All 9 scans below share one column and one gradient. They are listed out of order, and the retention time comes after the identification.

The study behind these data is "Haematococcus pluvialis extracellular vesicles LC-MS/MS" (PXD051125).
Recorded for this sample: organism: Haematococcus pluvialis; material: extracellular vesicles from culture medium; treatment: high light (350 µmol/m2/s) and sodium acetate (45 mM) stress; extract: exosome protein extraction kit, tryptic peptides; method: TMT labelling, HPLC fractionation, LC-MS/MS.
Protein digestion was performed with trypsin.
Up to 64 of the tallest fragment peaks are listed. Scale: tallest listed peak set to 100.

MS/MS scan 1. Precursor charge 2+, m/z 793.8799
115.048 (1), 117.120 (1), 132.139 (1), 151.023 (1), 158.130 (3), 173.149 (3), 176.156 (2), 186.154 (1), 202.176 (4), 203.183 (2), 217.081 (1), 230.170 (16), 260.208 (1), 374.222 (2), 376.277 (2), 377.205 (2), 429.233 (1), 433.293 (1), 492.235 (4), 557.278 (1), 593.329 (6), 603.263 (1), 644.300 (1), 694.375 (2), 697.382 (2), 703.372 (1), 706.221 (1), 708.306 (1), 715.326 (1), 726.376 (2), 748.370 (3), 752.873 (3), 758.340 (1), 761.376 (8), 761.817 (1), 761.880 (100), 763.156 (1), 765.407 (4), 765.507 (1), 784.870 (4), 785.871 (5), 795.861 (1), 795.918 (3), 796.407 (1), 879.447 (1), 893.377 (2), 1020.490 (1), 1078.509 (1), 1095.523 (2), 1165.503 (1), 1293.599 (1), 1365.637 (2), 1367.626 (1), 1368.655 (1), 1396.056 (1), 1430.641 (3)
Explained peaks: 376.277 is y1, 433.293 is y2, 593.329 is y3, 694.375 is y4, 765.407 is y5, 879.447 is y6, 1095.523 is y8, 377.205 is b1, 492.235 is b2, 708.306 is b4, 893.377 is b6, 1078.509 is y8-NH3, 557.278 is b3-CH4SO, 603.263 is b3-H2O, 761.880 is parent-CH4SO^2, 784.870 is parent-H2O^2, 230.170 is tag ion
Plausible peptides:
  [TMT6plex]-M[Oxidation]DESNATC[Carbamidomethyl]GK[TMT6plex] (confidence 0.99)
Elution time: 11.1 minutes

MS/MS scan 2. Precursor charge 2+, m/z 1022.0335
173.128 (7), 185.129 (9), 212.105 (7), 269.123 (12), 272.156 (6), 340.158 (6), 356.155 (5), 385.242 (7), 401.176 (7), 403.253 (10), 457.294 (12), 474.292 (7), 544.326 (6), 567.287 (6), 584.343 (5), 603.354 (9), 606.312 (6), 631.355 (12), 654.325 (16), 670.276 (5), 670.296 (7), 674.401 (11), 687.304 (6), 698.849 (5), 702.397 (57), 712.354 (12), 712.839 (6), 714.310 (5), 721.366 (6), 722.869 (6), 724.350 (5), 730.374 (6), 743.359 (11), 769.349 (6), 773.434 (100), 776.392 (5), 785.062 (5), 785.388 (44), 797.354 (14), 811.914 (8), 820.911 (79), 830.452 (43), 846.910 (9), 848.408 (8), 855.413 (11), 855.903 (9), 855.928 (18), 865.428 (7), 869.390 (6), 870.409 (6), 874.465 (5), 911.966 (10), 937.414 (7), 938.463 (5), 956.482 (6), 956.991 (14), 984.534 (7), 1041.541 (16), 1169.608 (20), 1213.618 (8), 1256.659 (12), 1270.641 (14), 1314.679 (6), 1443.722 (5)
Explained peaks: 403.253 is y4, 474.292 is y5, 874.465 is y9, 1213.618 is y13, 1270.641 is y14, 457.294 is b2, 544.326 is b3, 631.355 is b4, 702.397 is b5, 773.434 is b6, 830.452 is b7, 984.534 is b9, 1041.541 is b10, 1169.608 is b11, 1256.659 is b12, 185.129 is y2-H2O, 385.242 is y4-H2O, 584.343 is y6-H2O, 674.401 is a5, 269.123 is int GPGG, 340.158 is int PGGQ, 401.176 is int QSGQ
Plausible peptides:
  [TMT6plex]-VQSSAAGPGGQSGQQASIAL (confidence 0.99)
Elution time: 34.3 minutes

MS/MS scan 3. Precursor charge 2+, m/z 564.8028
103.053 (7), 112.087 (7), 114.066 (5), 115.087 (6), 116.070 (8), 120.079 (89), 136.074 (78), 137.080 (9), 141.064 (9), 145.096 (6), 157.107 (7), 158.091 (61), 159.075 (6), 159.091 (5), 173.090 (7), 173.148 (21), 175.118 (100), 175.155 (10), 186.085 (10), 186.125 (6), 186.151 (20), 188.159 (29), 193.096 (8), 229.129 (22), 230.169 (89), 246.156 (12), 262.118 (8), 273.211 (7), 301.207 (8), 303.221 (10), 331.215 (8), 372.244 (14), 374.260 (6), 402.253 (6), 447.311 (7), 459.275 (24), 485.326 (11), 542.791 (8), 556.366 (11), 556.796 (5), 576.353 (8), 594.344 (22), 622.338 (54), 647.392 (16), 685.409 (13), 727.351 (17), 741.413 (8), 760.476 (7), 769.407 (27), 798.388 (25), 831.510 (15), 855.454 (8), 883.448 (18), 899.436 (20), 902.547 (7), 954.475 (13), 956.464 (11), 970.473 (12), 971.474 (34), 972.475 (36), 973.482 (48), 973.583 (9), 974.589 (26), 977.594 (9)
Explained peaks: 175.118 is y1, 246.156 is y2, 727.351 is y6, 798.388 is y7, 331.215 is b1, 402.253 is b2, 459.275 is b3, 622.338 is b4, 769.407 is b5, 883.448 is b6, 157.107 is y1-H2O, 158.091 is y1-NH3, 229.129 is y2-NH3, 303.221 is a1, 374.260 is a2, 594.344 is a4, 741.413 is a5, 855.454 is a6, 186.085 is int NA, 262.118 is int FN, 112.087 is imm R-NH3, 120.079 is imm F, 136.074 is imm Y, 230.169 is tag ion
Plausible peptides:
  [TMT6plex]-TAGYFNAR (confidence 0.99)
Elution time: 20.8 minutes

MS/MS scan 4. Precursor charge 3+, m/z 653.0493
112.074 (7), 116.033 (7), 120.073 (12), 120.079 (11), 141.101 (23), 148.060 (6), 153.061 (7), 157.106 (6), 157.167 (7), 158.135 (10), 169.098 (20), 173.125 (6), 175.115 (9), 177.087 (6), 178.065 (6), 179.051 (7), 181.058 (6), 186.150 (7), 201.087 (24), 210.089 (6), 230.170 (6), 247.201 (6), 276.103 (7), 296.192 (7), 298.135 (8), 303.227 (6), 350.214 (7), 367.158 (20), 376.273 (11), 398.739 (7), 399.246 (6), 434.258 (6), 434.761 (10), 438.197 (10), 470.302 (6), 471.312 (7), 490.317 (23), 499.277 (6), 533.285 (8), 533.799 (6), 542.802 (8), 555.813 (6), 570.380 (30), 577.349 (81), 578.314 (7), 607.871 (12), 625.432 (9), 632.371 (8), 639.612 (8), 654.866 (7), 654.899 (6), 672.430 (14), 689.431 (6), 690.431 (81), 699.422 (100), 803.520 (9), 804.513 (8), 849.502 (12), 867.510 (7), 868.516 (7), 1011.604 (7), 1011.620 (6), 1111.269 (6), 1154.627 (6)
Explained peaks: 376.273 is y1, 490.317 is y3, 577.349 is y4, 690.431 is y5, 803.520 is y6, 471.312 is b3, 570.380 is b4, 699.422 is b5, 867.510 is b7, 1154.627 is b10, 672.430 is y5-H2O, 849.502 is b7-H2O, 141.101 is int PA-CO, 169.098 is int PA, 201.087 is int AE, 230.170 is tag ion, 868.516 is b7 iso1
Plausible peptides:
  [TMT6plex]-AVAVEPAESAILSGGK[TMT6plex] (confidence 0.99)
Elution time: 40.6 minutes

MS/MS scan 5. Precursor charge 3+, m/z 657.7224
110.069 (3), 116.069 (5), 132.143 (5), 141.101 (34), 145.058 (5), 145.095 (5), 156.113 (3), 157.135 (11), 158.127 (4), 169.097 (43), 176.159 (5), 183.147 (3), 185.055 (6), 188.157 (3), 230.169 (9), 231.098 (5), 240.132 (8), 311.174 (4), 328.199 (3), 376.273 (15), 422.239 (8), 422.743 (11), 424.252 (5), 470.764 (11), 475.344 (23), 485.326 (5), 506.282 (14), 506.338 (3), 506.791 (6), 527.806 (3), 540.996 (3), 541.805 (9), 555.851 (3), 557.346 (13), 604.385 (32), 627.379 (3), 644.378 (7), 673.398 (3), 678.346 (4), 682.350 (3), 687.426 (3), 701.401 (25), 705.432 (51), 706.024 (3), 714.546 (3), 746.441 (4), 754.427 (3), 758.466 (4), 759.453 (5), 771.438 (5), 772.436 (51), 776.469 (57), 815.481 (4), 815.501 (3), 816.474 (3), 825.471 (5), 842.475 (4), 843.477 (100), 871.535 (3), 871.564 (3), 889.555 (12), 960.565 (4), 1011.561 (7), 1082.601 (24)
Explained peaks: 376.273 is y1, 475.344 is y2, 604.385 is y3, 705.432 is y4, 776.469 is y5, 889.555 is y6, 557.346 is b3, 644.378 is b4, 701.401 is b5, 772.436 is b6, 843.477 is b7, 1011.561 is b9, 1082.601 is b10, 687.426 is y4-H2O, 758.466 is y5-H2O, 759.453 is y5-NH3, 871.535 is y6-H2O, 754.427 is b6-H2O, 825.471 is b7-H2O, 815.481 is a7, 141.101 is int AP-CO, 145.058 is int SG, 169.097 is int AP, 231.098 is int TE, 240.132 is int AAP, 424.252 is int PAAIA, 230.169 is tag ion
Plausible peptides:
  [TMT6plex]-LVDSGAAPAAIATEVK[TMT6plex] (confidence 0.99)
Elution time: 41.0 minutes

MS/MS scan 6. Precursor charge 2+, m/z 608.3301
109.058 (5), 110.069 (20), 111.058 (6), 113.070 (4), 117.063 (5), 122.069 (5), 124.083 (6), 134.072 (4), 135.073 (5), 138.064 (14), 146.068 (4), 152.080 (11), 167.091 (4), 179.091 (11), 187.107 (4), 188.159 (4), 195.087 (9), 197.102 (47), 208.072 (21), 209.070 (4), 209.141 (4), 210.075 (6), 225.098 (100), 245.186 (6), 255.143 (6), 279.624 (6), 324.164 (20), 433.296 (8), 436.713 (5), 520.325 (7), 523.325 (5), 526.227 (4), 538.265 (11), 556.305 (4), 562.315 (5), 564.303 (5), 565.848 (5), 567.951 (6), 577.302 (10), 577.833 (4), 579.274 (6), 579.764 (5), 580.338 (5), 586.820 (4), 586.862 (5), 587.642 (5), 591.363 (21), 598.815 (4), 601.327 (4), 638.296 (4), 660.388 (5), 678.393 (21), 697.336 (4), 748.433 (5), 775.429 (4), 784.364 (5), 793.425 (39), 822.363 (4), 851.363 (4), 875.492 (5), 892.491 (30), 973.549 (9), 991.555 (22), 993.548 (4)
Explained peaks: 433.296 is y2, 520.325 is y3, 591.363 is y4, 678.393 is y5, 793.425 is y6, 892.491 is y7, 991.555 is y8, 225.098 is b2, 324.164 is b3, 538.265 is b5, 660.388 is y5-H2O, 973.549 is y8-H2O, 556.305 is y9-NH3^2, 822.363 is b9-H2O, 197.102 is a2, 110.069 is imm H
Plausible peptides:
  SHVVDSASGK[TMT6plex] (confidence 0.99)
Elution time: 7.3 minutes

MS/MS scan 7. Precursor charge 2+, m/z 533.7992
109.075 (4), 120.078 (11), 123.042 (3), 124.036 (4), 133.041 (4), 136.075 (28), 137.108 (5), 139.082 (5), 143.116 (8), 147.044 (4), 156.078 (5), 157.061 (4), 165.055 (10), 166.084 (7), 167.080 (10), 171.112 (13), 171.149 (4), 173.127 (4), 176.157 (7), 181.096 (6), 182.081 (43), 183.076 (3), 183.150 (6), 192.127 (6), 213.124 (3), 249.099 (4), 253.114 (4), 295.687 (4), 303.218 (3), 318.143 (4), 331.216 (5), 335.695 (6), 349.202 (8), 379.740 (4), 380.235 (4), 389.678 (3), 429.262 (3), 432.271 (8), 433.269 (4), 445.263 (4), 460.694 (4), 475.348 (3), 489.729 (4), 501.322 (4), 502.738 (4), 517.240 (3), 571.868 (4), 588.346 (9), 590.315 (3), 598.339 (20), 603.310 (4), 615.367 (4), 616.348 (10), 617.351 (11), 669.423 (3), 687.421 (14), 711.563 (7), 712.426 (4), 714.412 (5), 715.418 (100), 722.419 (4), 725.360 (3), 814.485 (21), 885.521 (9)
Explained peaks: 182.081 is y1, 253.114 is y2, 331.216 is b1, 616.348 is b4, 715.418 is b5, 814.485 is b6, 885.521 is b7, 598.339 is b4-H2O, 303.218 is a1, 501.322 is a3, 687.421 is a5, 143.116 is int VA-CO, 171.112 is int VA, 136.075 is imm Y
Plausible peptides:
  [TMT6plex]-TTPSVVAY (confidence 0.99)
Elution time: 32.1 minutes

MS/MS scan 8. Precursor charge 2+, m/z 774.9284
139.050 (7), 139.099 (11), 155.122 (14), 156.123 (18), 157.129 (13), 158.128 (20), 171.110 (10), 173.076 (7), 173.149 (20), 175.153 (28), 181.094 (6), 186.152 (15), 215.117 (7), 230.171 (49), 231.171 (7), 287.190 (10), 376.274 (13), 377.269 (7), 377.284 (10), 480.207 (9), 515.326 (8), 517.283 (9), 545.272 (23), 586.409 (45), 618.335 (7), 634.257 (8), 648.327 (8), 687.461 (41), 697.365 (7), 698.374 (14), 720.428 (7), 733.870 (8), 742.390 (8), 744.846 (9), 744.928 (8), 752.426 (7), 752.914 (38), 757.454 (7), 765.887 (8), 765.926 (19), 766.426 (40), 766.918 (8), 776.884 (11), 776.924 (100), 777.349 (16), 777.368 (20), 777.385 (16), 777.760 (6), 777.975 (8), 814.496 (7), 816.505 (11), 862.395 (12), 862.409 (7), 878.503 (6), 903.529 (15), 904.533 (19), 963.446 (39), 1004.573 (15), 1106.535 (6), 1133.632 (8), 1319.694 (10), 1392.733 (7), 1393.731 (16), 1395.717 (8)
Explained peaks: 376.274 is y1, 586.409 is y3, 687.461 is y4, 816.505 is y5, 903.529 is y6, 1004.573 is y7, 1133.632 is y8, 287.190 is b1, 545.272 is b3, 862.395 is b6, 963.446 is b7, 517.283 is a3, 765.926 is parent-H2O^2, 766.426 is parent-NH3^2, 230.171 is tag ion
Plausible peptides:
  [TMT6plex]-GEETSETPLK[TMT6plex] (confidence 0.99)
Elution time: 21.5 minutes

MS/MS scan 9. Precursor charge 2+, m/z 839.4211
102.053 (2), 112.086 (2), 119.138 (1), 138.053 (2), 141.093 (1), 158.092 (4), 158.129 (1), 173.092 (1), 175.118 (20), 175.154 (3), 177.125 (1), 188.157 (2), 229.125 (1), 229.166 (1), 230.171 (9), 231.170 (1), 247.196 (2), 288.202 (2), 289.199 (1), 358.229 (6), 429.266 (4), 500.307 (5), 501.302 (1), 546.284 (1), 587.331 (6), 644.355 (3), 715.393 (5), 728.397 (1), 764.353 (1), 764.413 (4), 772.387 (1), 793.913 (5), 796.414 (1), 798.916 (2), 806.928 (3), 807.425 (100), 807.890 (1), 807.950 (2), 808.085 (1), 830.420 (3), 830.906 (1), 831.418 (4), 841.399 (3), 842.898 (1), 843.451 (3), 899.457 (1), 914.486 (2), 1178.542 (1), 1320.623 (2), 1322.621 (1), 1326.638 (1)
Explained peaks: 175.118 is y1, 288.202 is y2, 546.284 is y4, 764.353 is y6, 1178.542 is y12, 1320.623 is y14, 358.229 is b1, 429.266 is b2, 500.307 is b3, 587.331 is b4, 644.355 is b5, 715.393 is b6, 843.451 is b8, 914.486 is b9, 158.092 is y1-NH3, 899.457 is y9-CH4SO, 1326.638 is b13-CH4SO, 807.425 is parent-CH4SO^2, 830.420 is parent-H2O^2, 830.906 is parent-NH3^2, 112.086 is imm R-NH3, 230.171 is tag ion
Plausible peptides:
  [TMT6plex]-QAASGAGAAAM[Oxidation]EELR (confidence 0.99)
Elution time: 17.9 minutes